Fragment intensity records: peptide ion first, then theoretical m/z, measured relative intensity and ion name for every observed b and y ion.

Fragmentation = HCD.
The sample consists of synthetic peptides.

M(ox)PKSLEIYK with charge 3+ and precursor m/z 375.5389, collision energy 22
147.113   468 <y1+>
212.134   187 <y3++>
287.157   62 <b5++>
310.176   999 <y2+>
351.678   250 <b6++>
376.713   31 <y6++>
423.260   999 <y3+>
440.761   62 <y7++>
460.222   125 <b4+>
489.287   843 <y8++>
552.303   656 <y4+>
573.307   219 <b5+>
702.349   250 <b6+>
752.419   125 <y6+>
815.433   62 <b7+>

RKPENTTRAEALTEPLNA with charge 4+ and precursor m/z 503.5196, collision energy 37
204.098   330 <y2+>
285.203   30 <b2+>
363.698   10 <b6++>
395.211   70 <b10+++>
414.235   20 <y4+>
418.890   280 <b11+++>
456.585   110 <b12+++>
490.267   110 <b13+++>
492.273   30 <b8++>
511.299   30 <b4+>
527.791   20 <b9++>
533.281   30 <b14+++>
592.313   260 <b10++>
592.817   150 <y11++>
627.831   859 <b11++>
684.373   819 <b12++>
726.389   759 <b6+>
734.897   420 <b13++>
799.418   999 <b14++>
847.945   10 <b15++>

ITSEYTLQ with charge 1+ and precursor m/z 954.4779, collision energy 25
147.076   333 <y1+>
215.139   133 <b2+>
260.160   316 <y2+>
302.171   33 <b3+>
361.208   300 <y3+>
431.214   366 <b4+>
524.271   516 <y4+>
594.277   699 <b5+>
653.314   100 <y5+>
695.325   999 <b6+>
740.346   133 <y6+>
808.409   666 <b7+>
841.394   50 <y7+>

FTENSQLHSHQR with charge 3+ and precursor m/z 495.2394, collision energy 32
175.119   150 <y1+>
249.123   240 <b2+>
303.178   170 <y2+>
332.667   110 <y5++>
389.209   70 <y6++>
440.236   220 <y3+>
453.239   80 <y7++>
496.755   320 <y8++>
527.268   619 <y4+>
553.776   639 <y9++>
618.297   889 <y10++>
664.327   699 <y5+>
668.821   999 <y11++>
777.411   320 <y6+>
905.470   110 <y7+>
992.502   110 <y8+>

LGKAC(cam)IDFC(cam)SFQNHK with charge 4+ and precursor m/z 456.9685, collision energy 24
147.113   20 <y1+>
265.641   10 <b5++>
337.174   10 <y5++>
379.697   30 <b7++>
380.690   20 <y6++>
398.215   20 <y3+>
460.706   50 <y7++>
526.273   50 <y4+>
530.276   50 <b5+>
534.240   100 <y8++>
552.254   40 <y13+++>
571.261   999 <y14+++>
591.753   130 <y9++>
648.296   30 <y10++>
673.342   40 <y5+>
728.311   30 <y11++>
758.387   10 <b7+>
760.374   70 <y6+>
763.829   100 <y12++>
920.404   20 <y7+>

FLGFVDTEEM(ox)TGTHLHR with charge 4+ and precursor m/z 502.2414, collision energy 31
175.119   906 <y1+>
261.160   731 <b2+>
281.664   299 <y4++>
312.178   968 <y2+>
318.181   999 <b3+>
332.188   124 <y5++>
360.699   412 <y6++>
411.222   721 <y7++>
425.262   628 <y3+>
443.207   51 <y11+++>
465.250   453 <b4+>
484.740   752 <y8++>
549.261   979 <y9++>
562.321   556 <y4+>
564.318   288 <b5+>
613.783   649 <y10++>
663.369   227 <y5+>
664.307   515 <y11++>
679.345   175 <b6+>
720.390   608 <y6+>
721.820   525 <y12++>
771.354   144 <y13++>
780.393   72 <b7+>
821.438   587 <y7+>
968.473   103 <y8+>
1097.516   62 <y9+>

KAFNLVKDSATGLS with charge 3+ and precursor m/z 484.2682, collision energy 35
106.050   999 <y1+>
200.139   110 <b2+>
219.134   100 <y2+>
347.208   110 <b3+>
458.766   50 <b8++>
461.251   80 <b4+>
502.282   100 <b9++>
537.801   50 <b10++>
574.335   220 <b5+>
616.835   130 <b12++>
673.403   290 <b6+>
801.498   20 <b7+>
916.525   30 <b8+>
1003.557   10 <b9+>
1104.589   10 <y11+>